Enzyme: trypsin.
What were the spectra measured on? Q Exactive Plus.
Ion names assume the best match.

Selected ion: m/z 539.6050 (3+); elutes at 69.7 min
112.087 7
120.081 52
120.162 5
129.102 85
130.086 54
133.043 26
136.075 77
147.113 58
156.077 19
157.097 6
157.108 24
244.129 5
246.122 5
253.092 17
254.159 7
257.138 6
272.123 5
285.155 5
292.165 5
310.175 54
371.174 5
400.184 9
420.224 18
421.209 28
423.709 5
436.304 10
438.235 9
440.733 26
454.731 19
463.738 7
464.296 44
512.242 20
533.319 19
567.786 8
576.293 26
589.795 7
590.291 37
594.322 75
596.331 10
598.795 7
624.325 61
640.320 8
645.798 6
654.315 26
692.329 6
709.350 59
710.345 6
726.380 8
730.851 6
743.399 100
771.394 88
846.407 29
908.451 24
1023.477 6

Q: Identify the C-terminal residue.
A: It is lysine (K).

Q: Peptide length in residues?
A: Number of residues: 13.

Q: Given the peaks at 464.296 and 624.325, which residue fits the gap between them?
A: The step is 160.029; cysteine (C) with carbamidomethylation has residue mass 160.031 and matches it.

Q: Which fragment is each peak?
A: imm(R-NH3) (112.087); imm(F) (120.081); y1-H2O (129.102); y1-NH3 (130.086); imm(C(cam)) (133.043); imm(Y) (136.075); y1 (147.113); int. GV (157.097); int. HN[+0.9840] (253.092); b2 (254.159); int. N[+0.9840]GV (272.123); int. GVQ (285.155); y2-H2O (292.165); y2 (310.175); int. PLC[+57.0215] (371.174); int. N[+0.9840]GVQ (400.184); y3-H2O (420.224); y3-NH3 (421.209); y7²⁺ (423.709); a4 (436.304); y3 (438.235); b7²⁺ (454.731); b4 (464.296); b8²⁺ (512.242); b10²⁺ (590.291); y5 (594.322); a5 (596.331); b5 (624.325); b11-NH3²⁺ (645.798); b11²⁺ (654.315); y6-NH3 (692.329); y6 (709.350); y12²⁺ (730.851); a6 (743.399); b6 (771.394); y7 (846.407); b7 (908.451); b8 (1023.477)

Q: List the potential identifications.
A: RPPLC[+57.0215]FHN[+0.9840]GVQYK
Match probability: 99%
Other candidates: nothing close